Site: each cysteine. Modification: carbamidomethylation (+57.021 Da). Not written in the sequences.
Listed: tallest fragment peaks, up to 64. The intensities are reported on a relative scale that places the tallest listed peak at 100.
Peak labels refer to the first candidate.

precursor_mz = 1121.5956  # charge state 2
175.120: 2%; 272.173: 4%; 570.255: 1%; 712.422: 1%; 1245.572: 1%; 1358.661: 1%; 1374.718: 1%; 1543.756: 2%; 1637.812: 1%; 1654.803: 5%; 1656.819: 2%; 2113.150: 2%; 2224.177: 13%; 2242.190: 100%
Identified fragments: 175.120 -> y1+, 712.422 -> y6+, 1374.718 -> y12+, 2113.150 -> y20+, 1543.756 -> y14-NH3+, 1656.819 -> y15-NH3+, 2242.190 -> precursor+
Candidates:
1. EIGAVVLGEFSGIEEGQPVRR: 0.60

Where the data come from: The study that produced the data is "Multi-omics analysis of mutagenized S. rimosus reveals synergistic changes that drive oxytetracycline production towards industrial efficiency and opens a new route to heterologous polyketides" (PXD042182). Source species: Streptomyces rimosus subsp. rimosus. Experimental condition: material: cells. Digestion enzyme: trypsin. The instrument in this experiment was Q Exactive HF. Charge deconvolution was applied to those fragments whose charge was readable.